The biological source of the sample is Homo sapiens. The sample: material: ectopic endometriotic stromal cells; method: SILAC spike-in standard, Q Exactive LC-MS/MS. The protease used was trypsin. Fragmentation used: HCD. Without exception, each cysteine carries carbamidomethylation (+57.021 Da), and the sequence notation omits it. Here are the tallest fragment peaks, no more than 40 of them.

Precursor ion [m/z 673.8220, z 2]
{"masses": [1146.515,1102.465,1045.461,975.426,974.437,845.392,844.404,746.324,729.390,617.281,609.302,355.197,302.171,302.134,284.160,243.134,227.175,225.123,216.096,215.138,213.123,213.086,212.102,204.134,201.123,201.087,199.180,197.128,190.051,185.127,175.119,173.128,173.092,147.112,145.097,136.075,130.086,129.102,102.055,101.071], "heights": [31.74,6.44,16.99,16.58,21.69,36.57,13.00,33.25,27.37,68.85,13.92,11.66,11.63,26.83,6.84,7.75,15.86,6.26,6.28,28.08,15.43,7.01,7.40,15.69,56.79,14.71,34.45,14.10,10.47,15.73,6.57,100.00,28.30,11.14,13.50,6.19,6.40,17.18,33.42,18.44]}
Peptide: TVTAEVQ[+0.9840]PQCGR
Estimated probability: 0.99
Modified residues: deamidation on Q7 | Theoretical neutral mass: 1345.6296 Da | Source protein: Prolyl 3-hydroxylase 1 (P3H1, Q32P28) | Species: Homo sapiens | Order taken from the database: T1-V2, P8-G11
Peaks accounted for:
| m/z | ion |
|---|---|
| 173.128 | a2 |
| 617.281 | y5 |
| 201.123 | b2 |
| 845.392 | y7 |
| 102.055 | Imm-E |
| 746.324 | y6 |
| 1146.515 | y10 |
| 173.092 | internal TA |
| 302.134 | internal TAE |
| 974.437 | y8 |
| 101.071 | Imm-Q |
| 1045.461 | y9 |
| 201.087 | internal AE |
| 145.097 | internal TA-CO |
| 355.197 | b4-H2O |
| 302.171 | b3 |
| 284.160 | b3-H2O |
| 175.119 | y1 |